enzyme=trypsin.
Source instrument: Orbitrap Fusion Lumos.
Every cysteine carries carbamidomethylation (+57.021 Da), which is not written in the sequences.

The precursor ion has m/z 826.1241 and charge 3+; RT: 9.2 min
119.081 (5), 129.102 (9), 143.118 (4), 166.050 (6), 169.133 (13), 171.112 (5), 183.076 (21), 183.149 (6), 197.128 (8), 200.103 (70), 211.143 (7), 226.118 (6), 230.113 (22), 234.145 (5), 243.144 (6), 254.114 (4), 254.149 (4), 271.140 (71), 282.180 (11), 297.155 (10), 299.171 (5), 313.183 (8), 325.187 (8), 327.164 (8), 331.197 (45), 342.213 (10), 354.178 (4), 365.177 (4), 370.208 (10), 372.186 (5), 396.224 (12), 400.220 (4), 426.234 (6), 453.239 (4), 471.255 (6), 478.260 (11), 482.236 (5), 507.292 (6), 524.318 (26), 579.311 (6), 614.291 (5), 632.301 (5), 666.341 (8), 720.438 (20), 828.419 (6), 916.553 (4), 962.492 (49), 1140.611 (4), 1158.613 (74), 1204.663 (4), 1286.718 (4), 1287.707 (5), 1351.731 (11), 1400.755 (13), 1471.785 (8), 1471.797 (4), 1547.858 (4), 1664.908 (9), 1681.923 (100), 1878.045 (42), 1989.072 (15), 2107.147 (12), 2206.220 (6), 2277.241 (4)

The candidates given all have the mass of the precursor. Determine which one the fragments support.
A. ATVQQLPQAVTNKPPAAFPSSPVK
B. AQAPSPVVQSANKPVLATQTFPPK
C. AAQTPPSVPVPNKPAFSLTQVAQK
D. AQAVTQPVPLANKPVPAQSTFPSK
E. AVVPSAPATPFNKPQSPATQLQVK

D, i.e. AQAVTQPVPLANKPVPAQSTFPSK.

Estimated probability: 99%
Peak labels: 1681.92 is y16; 1158.61 is y11; 271.14 is b3; 200.10 is b2; 962.49 is y9; 331.20 is y3; 1878.05 is y18; 524.32 is int PLANK; 230.11 is int TQ; 183.08 is b2-NH3; 1989.07 is y19-NH3; 169.13 is int PV-CO; 1400.76 is y13; 2107.15 is y20; 396.22 is int PLAN; 282.18 is int PLA; 478.26 is y4; 297.16 is int PAQ; 370.21 is b4; 342.21 is a4; 1664.91 is y16-NH3; 129.10 is y1-H2O; 327.16 is int TQP; 197.13 is int PV; 313.18 is y3-H2O; 325.19 is int QPV; 666.34 is y6; 1471.79 is y14; 211.14 is int PL; 183.15 is int PL-CO; 426.23 is int VTQP; 226.12 is int QP; 579.31 is y5; 471.26 is b5; 2206.22 is y21; 243.14 is a3; 171.11 is int AV; 632.30 is int PAQSTF; 234.15 is y2; 299.17 is int QAV; 1140.61 is y11-H2O; 254.11 is b3-NH3; 1286.72 is y12; 2277.24 is y22; 143.12 is int AV-CO; 400.22 is int QAVT